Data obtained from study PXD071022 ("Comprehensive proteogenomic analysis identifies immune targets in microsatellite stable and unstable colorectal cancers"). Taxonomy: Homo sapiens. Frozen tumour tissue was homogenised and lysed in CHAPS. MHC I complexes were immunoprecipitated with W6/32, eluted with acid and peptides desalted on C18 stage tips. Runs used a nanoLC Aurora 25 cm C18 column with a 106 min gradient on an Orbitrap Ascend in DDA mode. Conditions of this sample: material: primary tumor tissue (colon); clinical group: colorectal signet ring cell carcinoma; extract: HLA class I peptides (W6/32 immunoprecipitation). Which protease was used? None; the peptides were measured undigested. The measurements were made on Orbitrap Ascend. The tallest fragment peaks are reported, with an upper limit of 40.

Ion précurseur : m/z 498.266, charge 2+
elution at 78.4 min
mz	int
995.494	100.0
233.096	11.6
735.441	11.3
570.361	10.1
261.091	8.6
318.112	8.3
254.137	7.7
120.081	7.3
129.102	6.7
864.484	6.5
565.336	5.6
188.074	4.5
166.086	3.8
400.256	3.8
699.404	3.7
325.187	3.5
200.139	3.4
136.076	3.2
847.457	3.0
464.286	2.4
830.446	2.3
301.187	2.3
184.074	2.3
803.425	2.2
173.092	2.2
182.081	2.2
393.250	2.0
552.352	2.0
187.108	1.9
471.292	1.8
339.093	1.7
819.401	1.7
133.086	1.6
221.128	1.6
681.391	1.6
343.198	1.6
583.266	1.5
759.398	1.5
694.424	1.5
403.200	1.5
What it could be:
#1 MEGLTAKVF (confidence 99%)
Modifications: none; Backbone bonds with an ion: 7 of 8; From protein: DNA topoisomerase 1 (TOP1, P11387); Species: Homo sapiens; Precursor neutral mass: 994.517 Da
Peak labels: y1 166.086, y3 393.250, y4 464.286, y5 565.336, y7 735.441, y8 864.484, b2 261.091, b3 318.112, b8 830.446, y8-NH3 847.457, a2 233.096, internal TAK 301.187, internal GLTA 343.198, internal TAKV 400.256, imm F 120.081